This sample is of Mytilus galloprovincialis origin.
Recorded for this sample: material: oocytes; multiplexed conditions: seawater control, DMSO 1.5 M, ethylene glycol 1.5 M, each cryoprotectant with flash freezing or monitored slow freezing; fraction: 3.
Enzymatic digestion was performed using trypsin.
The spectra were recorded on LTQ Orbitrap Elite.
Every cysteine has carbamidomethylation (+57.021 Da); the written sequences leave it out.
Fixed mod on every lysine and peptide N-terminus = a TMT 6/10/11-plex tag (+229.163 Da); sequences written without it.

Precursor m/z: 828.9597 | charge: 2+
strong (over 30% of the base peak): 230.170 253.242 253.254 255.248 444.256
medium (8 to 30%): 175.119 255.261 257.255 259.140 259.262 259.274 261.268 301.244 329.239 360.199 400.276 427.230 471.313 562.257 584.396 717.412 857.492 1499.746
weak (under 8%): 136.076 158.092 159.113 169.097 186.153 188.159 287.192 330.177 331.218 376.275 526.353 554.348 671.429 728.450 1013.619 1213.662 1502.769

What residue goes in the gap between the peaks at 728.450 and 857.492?
Between the peaks lies a gap of 129.042, matching glutamate (E), for which the residue mass is 129.043.

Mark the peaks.
444.256	y4
230.170	tag ion
175.119	y1
471.313	b3
400.276	b2
301.244	a1
329.239	b1
427.230	y4-NH3
584.396	b4
259.140	y2-NH3
857.492	b7
1213.662	b10
158.092	y1-NH3
671.429	b5
169.097	internal PA
330.177	y3-NH3
728.450	b6

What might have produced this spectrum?
1. VAAISGEQIDPATR, probability 0.99
Probably co-isolated: GPGLYYVDSDGQR, charge 2, m/z 828.42; its peaks: y3 360.199, b4 554.348, y5 562.257, b5 717.412